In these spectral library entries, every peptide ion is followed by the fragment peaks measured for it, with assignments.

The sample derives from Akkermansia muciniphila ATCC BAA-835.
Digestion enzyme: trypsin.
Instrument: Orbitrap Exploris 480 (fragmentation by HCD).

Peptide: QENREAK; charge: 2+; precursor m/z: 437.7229
[101.071,0.049] a1
[102.055,0.026] Imm-E
[110.071,0.031]
[129.102,0.271] y1-H2O
[130.086,0.120] y1-NH3
[147.113,0.185] y1
[175.119,0.017]
[195.075,0.014]
[200.139,0.018] y2-H2O
[212.102,0.019]
[213.086,0.015]
[218.126,0.017]
[218.150,0.218] y2
[223.155,0.013]
[230.112,0.036] a2
[240.096,0.033] b2-H2O
[241.081,0.026] b2-NH3
[252.109,0.025]
[254.125,0.018]
[256.116,0.018] b4-NH3++
[258.108,0.023] b2
[308.170,0.032]
[320.145,0.029] b5-H2O++
[341.666,0.018]
[347.190,0.014] y3
[355.122,0.013] b3-NH3
[355.662,0.019] b6-H2O++
[364.617,0.014]
[364.669,0.195] b6++
[373.693,0.013] y6++
[385.209,0.013]
[400.191,0.014] int ENR
[407.701,0.018]
[419.711,0.101]
[420.206,0.132]
[420.696,0.050]
[428.717,0.844] p-H2O++
[429.210,1.000] p-NH3++
[429.315,0.016]
[429.641,0.013]
[489.236,0.025]
[503.287,0.028] y4
[511.224,0.090] b4-NH3
[528.248,0.014] b4
[599.318,0.018] y5-H2O
[600.308,0.029] y5-NH3
[612.275,0.066]
[617.336,0.147] y5
[622.254,0.019]
[623.240,0.021]
[625.308,0.016]
[629.297,0.059] a5
[631.363,0.015]
[639.278,0.023] b5-H2O
[640.269,0.215] b5-NH3
[657.295,0.128] b5
[658.288,0.027]
[675.372,0.024]
[683.306,0.110]
[700.332,0.039] a6
[711.307,0.189] b6-NH3
[728.333,0.144] b6
[729.321,0.097]
[746.375,0.148] y6
Estimated confidence: 0.99

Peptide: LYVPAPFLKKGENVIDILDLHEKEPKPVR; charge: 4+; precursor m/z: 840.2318
[110.071,0.037] Imm-H
[110.548,0.035]
[110.585,0.060]
[110.623,0.046]
[120.081,0.042] Imm-F
[129.102,0.107]
[136.076,0.161] Imm-Y
[141.102,0.085] int PA-CO
[169.097,0.111] int PA
[175.119,0.051] y1
[245.129,0.038] int PF
[249.160,0.530] a2
[277.155,0.981] b2
[358.213,0.051] b3-H2O
[371.240,0.035] y3
[376.224,0.118] b3
[486.311,0.038] int PFLK
[507.293,0.034]
[526.305,0.051] b5-H2O
[560.318,0.074] y9++
[596.388,0.156] y5
[616.859,0.153] y10++
[654.397,0.036] int PAPFLK
[674.374,0.044] y11++
[704.409,0.147]
[704.654,0.283]
[704.900,0.167]
[705.146,0.055]
[705.392,0.047]
[722.412,0.033]
[722.663,0.034]
[725.438,0.053] y6
[730.910,0.038] y12++
[746.424,0.193] y26++++
[746.675,0.349] y26++++ isotope
[746.926,0.296] y26++++ 2nd isotope
[771.197,0.084] y27++++
[771.442,0.153] y27++++ isotope
[771.694,0.167] y27++++ 2nd isotope
[782.497,0.044]
[787.459,0.072] y13++
[820.138,0.033]
[844.973,0.118] y14++
[853.527,0.071] y7
[875.994,0.037]
[901.515,0.104] b8
[906.853,0.033]
[933.535,0.046]
[938.870,0.456] y24+++
[940.177,0.032]
[962.550,0.087] y25+++
[982.568,0.091] y8
[989.231,0.066]
[989.543,0.061]
[994.901,1.000] y26+++
[1001.543,0.041]
[1027.924,0.169] y27+++
[1082.602,0.068]
[1082.961,0.040]
[1101.108,0.175] y19++
[1119.622,0.053] y9
[1165.151,0.127] y20++
[1194.664,0.038]
[1229.206,0.065] y21++
Estimated confidence: 0.99

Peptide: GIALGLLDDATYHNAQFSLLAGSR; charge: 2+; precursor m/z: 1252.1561
[129.102,0.175]
[136.076,0.119] Imm-Y
[139.134,0.116]
[139.190,0.268]
[139.245,0.125]
[171.113,0.179] b2
[175.119,0.222] y1
[242.150,0.527] b3
[299.170,0.154]
[310.214,0.094]
[319.172,0.282] y3
[355.234,0.106] b4
[384.261,0.201] a5
[390.209,0.498] y4
[398.171,0.106]
[412.256,0.369] b5
[423.296,0.117]
[480.320,0.118]
[497.346,0.336] a6
[503.296,0.255] y5
[525.340,0.424] b6
[610.430,0.100] a7
[616.379,0.117] y6
[638.424,0.126] b7
[703.411,0.311] y7
[818.418,0.142] y15++
[850.479,0.342] y8
[868.475,0.110] b9
[875.933,0.213] y16++
[933.440,0.119] y17++
[933.954,0.149]
[978.546,0.294] y9
[989.990,0.281] y18++
[1047.033,0.144]
[1049.576,0.374] y10
[1075.044,0.307] y20++
[1075.537,0.504] y20++ isotope
[1082.848,0.110]
[1083.174,0.112]
[1131.593,0.274] y21++
[1132.073,0.444]
[1143.651,0.108]
[1163.621,0.557] y11
[1167.105,0.279] y22++
[1167.601,0.549] y22++ isotope
[1168.085,0.181]
[1234.638,0.158]
[1243.157,0.313] p-H2O++
[1243.647,1.000] p-NH3++
[1244.627,0.340]
[1246.286,0.109]
[1246.620,0.124]
[1246.966,0.105]
[1300.678,0.852] y12
[1340.706,0.196]
[1454.732,0.121] b14
[1463.741,0.336] y13
[1525.770,0.111] b15
[1564.789,0.300] y14
[1623.764,0.110]
[1635.814,0.219] y15
[1750.858,0.179] y16
[1865.900,0.252] y17
[1978.970,0.163] y18
Estimated confidence: 0.99